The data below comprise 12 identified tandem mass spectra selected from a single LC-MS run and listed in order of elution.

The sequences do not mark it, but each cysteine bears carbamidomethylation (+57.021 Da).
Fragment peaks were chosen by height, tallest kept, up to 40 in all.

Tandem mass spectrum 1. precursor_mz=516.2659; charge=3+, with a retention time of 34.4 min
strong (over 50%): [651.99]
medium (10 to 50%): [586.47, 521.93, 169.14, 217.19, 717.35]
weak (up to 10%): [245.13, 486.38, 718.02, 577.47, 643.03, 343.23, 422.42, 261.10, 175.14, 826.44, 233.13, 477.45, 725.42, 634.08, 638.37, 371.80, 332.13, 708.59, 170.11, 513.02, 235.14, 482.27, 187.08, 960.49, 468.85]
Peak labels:
* 651.99 = y12²⁺
* 586.47 = y11²⁺
* 521.93 = y10²⁺
* 217.19 = a2
* 717.35 = y13²⁺
* 245.13 = b2
* 486.38 = y9²⁺
* 577.47 = y11-H2O²⁺
* 343.23 = y3
* 422.42 = y8²⁺
* 175.14 = y1
* 826.44 = y8-NH3
Leading candidate: LMMEAQTSGVRPAR
How sure: 99%
Not ruled out: n/a
Mods: none
Explained intensity: 80%
Stretches of unproven order: T7-R11, P12-A13

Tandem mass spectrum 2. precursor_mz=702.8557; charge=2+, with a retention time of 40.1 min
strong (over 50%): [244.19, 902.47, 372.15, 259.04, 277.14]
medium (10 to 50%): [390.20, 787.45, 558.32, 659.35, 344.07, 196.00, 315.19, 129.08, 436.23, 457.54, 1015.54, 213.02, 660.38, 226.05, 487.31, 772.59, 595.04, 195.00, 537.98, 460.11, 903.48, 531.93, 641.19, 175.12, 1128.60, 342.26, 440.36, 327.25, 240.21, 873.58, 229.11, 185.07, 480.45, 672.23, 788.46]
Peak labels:
* 244.19 = y2
* 902.47 = y9
* 372.15 = b3-H2O
* 259.04 = b2-H2O
* 277.14 = b2
* 390.20 = b3
* 787.45 = y8
* 558.32 = y6
* 659.35 = y7
* 315.19 = y3
* 129.08 = y1-H2O
* 1015.54 = y10
* 487.31 = y5
* 903.48 = y9 M+1
* 1128.60 = y11
* 788.46 = y8 M+1
Leading candidate: EM[Oxidation]LLDQTATAAPK
How sure: 99%
Not ruled out: n/a
Mods: oxidation on M2
Explained intensity: 63%
Stretches of unproven order: E1-M2, T9-A10, P12-K13

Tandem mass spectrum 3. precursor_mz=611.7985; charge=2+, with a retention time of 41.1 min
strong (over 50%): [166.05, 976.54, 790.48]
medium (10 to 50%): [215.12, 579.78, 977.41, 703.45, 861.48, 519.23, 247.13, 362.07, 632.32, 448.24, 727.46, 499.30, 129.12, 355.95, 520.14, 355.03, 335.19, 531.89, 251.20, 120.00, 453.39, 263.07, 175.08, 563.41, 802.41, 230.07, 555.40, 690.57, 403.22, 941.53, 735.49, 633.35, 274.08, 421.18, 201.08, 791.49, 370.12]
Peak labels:
* 976.54 = y9
* 790.48 = y7
* 977.41 = y9 M+1
* 703.45 = y6
* 861.48 = y8
* 519.23 = y4
* 247.13 = b2
* 362.07 = b3
* 632.32 = y5
* 448.24 = y3
* 335.19 = y2
* 175.08 = y1
* 230.07 = b2-NH3
* 633.35 = y5 M+1
* 791.49 = y7 M+1
Leading candidate: VM[Oxidation]DASAIALCR
How sure: 99%
Not ruled out: n/a
Mods: oxidation on M2
Explained intensity: 47%
Stretches of unproven order: V1-M2

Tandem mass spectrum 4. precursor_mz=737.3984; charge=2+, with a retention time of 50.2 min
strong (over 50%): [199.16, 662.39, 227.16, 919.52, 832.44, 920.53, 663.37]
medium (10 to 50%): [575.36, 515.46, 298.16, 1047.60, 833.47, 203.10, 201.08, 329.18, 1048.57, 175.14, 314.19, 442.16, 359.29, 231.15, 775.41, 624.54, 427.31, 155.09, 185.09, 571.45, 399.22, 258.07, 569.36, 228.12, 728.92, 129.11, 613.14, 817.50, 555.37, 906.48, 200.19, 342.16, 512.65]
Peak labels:
* 199.16 = a2
* 662.39 = y6
* 227.16 = b2
* 919.52 = y9
* 832.44 = y8
* 920.53 = y9 M+1
* 663.37 = y6 M+1
* 575.36 = y5
* 515.46 = y10-H2O²⁺
* 298.16 = b3
* 1047.60 = y10
* 833.47 = y8 M+1
* 1048.57 = y10 M+1
* 175.14 = y1
* 359.29 = y3
* 775.41 = y7
* 624.54 = y12²⁺
* 427.31 = b4
* 399.22 = a4
* 555.37 = b5
* 342.16 = y3-NH3
Leading candidate: ILAEQSGISSEALR
How sure: 99%
Not ruled out: n/a
Mods: none
Explained intensity: 73%
Stretches of unproven order: S10-E11, A12-L13

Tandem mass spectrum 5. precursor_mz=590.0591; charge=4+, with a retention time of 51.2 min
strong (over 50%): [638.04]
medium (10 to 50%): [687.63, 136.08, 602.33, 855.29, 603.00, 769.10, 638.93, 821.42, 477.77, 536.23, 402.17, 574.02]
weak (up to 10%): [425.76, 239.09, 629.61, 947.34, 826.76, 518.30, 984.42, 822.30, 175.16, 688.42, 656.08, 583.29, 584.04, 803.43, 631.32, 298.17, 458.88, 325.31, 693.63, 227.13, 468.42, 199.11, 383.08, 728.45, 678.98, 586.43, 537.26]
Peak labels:
* 638.04 = y12²⁺
* 687.63 = y13²⁺
* 136.08 = Y immonium
* 602.33 = y11²⁺
* 855.29 = y16²⁺
* 769.10 = y14²⁺
* 536.23 = b5
* 402.17 = y11³⁺ or b8-H2O²⁺
* 574.02 = y10²⁺
* 425.76 = y12³⁺
* 239.09 = b2
* 518.30 = b5-H2O
* 984.42 = b9
* 175.16 = y1
* 803.43 = b8-H2O
* 631.32 = b6-H2O
* 325.31 = b6²⁺
* 468.42 = y8²⁺
* 586.43 = y5
* 537.26 = b5 M+1
Leading candidate: HTPEAIGDYVAGPNHVLPTGRR
How sure: 99%
Not ruled out: n/a
Mods: none
Explained intensity: 69%
Stretches of unproven order: H1-T2, P3-A5, G7-D8, P13-N14, H15-L17, P18-R21

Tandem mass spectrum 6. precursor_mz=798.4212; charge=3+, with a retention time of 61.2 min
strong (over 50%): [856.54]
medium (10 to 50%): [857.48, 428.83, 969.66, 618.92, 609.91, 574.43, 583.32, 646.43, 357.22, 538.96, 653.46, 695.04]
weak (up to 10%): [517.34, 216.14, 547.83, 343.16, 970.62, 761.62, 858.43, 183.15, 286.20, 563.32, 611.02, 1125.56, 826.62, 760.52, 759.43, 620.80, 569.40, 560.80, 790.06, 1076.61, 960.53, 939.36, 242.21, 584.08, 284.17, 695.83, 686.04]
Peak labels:
* 856.54 = y7
* 857.48 = y7 M+1
* 428.83 = y7²⁺
* 969.66 = y8
* 618.92 = b12²⁺
* 609.91 = b12-H2O²⁺
* 574.43 = b11-H2O²⁺
* 583.32 = b11²⁺
* 646.43 = y5
* 538.96 = b10-H2O²⁺
* 653.46 = b13-H2O²⁺
* 517.34 = y4
* 216.14 = b2
* 547.83 = b10²⁺
* 970.62 = y8 M+1
* 286.20 = y2-NH3
* 760.52 = b15-H2O²⁺
* 759.43 = y6
* 1076.61 = b10-H2O
* 686.04 = y13²⁺
Leading candidate: SQTAQIHEQAAASTIPLETLQR
How sure: 90%
Not ruled out: n/a
Mods: none
Explained intensity: 75%
Stretches of unproven order: S1-Q2, T3-Q9, S13-T14, T19-R22

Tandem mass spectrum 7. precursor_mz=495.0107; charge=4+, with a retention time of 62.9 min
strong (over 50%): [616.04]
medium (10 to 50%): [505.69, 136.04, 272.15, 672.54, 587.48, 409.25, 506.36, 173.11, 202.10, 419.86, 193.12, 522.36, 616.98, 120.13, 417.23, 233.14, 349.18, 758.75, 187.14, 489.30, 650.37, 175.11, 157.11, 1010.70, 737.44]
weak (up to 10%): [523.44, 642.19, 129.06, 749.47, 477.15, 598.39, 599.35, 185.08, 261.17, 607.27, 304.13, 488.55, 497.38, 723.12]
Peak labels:
* 616.04 = y11²⁺
* 505.69 = y9²⁺
* 136.04 = Y immonium
* 272.15 = y2
* 672.54 = y12²⁺
* 587.48 = y10²⁺
* 409.25 = y3
* 202.10 = b2
* 419.86 = y7²⁺
* 522.36 = y4
* 120.13 = F immonium
* 349.18 = b3
* 758.75 = y14²⁺
* 650.37 = y5
* 175.11 = y1
* 157.11 = y1-H2O
* 737.44 = y6
* 523.44 = y4 M+1
* 749.47 = y14-H2O²⁺
* 185.08 = b2-NH3
* 723.12 = y13²⁺
Leading candidate: SNFIATLGYGDTSKLHPR
How sure: 99%
Not ruled out: n/a
Mods: none
Explained intensity: 67%
Stretches of unproven order: S1-N2, G10-D11

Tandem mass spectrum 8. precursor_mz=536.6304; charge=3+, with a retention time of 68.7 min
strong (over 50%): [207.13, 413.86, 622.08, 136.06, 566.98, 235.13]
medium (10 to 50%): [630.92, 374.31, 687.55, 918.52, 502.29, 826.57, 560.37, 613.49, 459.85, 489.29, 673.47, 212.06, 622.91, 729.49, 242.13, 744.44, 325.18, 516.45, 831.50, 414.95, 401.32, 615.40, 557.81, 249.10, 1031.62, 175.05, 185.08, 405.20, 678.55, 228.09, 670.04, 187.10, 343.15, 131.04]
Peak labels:
* 207.13 = a2
* 136.06 = Y immonium
* 566.98 = y11²⁺
* 235.13 = b2
* 630.92 = y12²⁺
* 374.31 = y3
* 687.55 = y13²⁺
* 918.52 = y9
* 560.37 = y5
* 459.85 = y9²⁺
* 489.29 = y4
* 673.47 = y6
* 744.44 = y7
* 516.45 = y10²⁺
* 831.50 = y8
* 557.81 = y11-H2O²⁺
* 249.10 = y7³⁺
* 1031.62 = y10
* 678.55 = y13-H2O²⁺
Leading candidate: AYIQTLSSALADARK
How sure: 99%
Not ruled out: n/a
Mods: none
Explained intensity: 56%
Stretches of unproven order: A1-Y2, A13-K15

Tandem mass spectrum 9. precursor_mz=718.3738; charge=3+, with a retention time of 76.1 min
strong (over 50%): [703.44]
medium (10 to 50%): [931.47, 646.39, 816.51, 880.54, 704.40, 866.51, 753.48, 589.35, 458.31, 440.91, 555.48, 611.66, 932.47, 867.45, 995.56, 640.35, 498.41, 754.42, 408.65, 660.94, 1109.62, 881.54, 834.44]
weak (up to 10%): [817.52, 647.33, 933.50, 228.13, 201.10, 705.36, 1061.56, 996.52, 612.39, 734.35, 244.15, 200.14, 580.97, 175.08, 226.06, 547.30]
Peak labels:
* 703.44 = y7
* 931.47 = y9
* 646.39 = y6
* 816.51 = y8
* 704.40 = y7 M+1
* 866.51 = b8
* 753.48 = b7
* 589.35 = y5
* 555.48 = b10²⁺
* 932.47 = y9 M+1
* 867.45 = b8 M+1
* 995.56 = b9
* 640.35 = b6
* 498.41 = b9²⁺
* 1109.62 = b10
* 817.52 = y8 M+1
* 647.33 = y6 M+1
* 996.52 = b9 M+1
* 175.08 = y1
Leading candidate: GAERPEIIENIDIGGPSMVR
How sure: 99%
Not ruled out: n/a
Mods: none
Explained intensity: 66%
Stretches of unproven order: G1-E6, P16-V19

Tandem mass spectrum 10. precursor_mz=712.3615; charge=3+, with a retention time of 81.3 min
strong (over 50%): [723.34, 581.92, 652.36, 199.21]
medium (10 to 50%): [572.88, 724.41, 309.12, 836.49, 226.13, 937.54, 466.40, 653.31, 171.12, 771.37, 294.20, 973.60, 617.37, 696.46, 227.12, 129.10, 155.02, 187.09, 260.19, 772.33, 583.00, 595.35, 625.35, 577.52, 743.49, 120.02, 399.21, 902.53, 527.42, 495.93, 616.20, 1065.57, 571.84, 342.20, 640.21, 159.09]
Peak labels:
* 723.34 = y7
* 581.92 = y12²⁺
* 652.36 = y6
* 199.21 = a2
* 572.88 = y12-H2O²⁺
* 724.41 = y7 M+1
* 836.49 = y8
* 937.54 = y9
* 466.40 = y4
* 653.31 = y6 M+1
* 771.37 = b8
* 294.20 = y2
* 973.60 = b10
* 617.37 = y13²⁺
* 696.46 = b7-H2O
* 129.10 = y1-H2O
* 595.35 = y5
* 625.35 = b6-H2O
* 120.02 = F immonium
* 902.53 = b9
* 1065.57 = y11
* 342.20 = b3
Leading candidate: LLDEATAGMAPGATLAGETAFK
How sure: 99%
Not ruled out: n/a
Mods: none
Explained intensity: 70%
Stretches of unproven order: L1-D3, E4-G8, G12-A13, T19-A20, F21-K22

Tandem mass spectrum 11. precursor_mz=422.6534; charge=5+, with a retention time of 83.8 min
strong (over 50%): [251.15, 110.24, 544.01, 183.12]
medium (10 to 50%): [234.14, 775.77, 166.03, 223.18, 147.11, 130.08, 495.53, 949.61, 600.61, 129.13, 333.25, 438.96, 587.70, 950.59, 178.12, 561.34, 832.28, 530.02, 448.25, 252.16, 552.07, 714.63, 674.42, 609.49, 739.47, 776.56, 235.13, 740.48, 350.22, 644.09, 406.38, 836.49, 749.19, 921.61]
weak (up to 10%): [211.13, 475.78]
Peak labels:
* 110.24 = H immonium
* 775.77 = y14²⁺
* 147.11 = y1
* 129.13 = y1-H2O
* 333.25 = y3
* 561.34 = y5
* 832.28 = y15²⁺
* 448.25 = y4
* 674.42 = y6
* 350.22 = b3
* 406.38 = y7²⁺
Leading candidate: VLHPIAGRPMLLHLIDSVK
How sure: 99%
Not ruled out: n/a
Mods: none
Explained intensity: 28%
Stretches of unproven order: V1-H3, A6-L12, S17-V18

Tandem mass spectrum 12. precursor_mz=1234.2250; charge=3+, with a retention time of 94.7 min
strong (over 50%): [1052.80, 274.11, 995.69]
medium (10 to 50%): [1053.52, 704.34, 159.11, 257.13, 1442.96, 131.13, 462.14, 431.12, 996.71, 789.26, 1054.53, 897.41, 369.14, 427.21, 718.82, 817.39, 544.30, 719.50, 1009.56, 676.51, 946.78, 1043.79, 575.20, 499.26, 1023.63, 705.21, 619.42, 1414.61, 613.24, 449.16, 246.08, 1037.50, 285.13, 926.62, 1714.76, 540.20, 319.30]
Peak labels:
* 1052.80 = y19²⁺
* 274.11 = b2
* 995.69 = y18²⁺
* 704.34 = b5
* 159.11 = W immonium
* 1442.96 = y26²⁺
* 718.82 = y13²⁺
* 817.39 = b6
* 1009.56 = y8
* 946.78 = y17²⁺
* 1043.79 = y19-H2O²⁺
* 575.20 = b4
* 705.21 = b5 M+1
* 619.42 = y5
* 1414.61 = y25²⁺
* 449.16 = y7²⁺
* 246.08 = a2
* 1037.50 = b8
* 1714.76 = y30²⁺
Leading candidate: LCWDEIGYIQFGDNPGRNEPGSGEINYANVCR
How sure: 90%
Not ruled out: n/a
Mods: only the fixed ones
Explained intensity: 56%
Stretches of unproven order: L1-C2, W3-D4, I9-D13, G16-E19, P20-E24, N26-Y27, A28-R32

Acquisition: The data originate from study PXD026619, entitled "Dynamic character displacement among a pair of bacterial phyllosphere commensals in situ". Species in the dataset: Rhizobium sp. Leaf68 and Sphingomonas sp. Leaf257. The protease used was trypsin. For these measurements the instrument was Orbitrap Fusion and fragmentation was done by HCD. Fragment masses are of low resolution, good to about 0.5 m/z.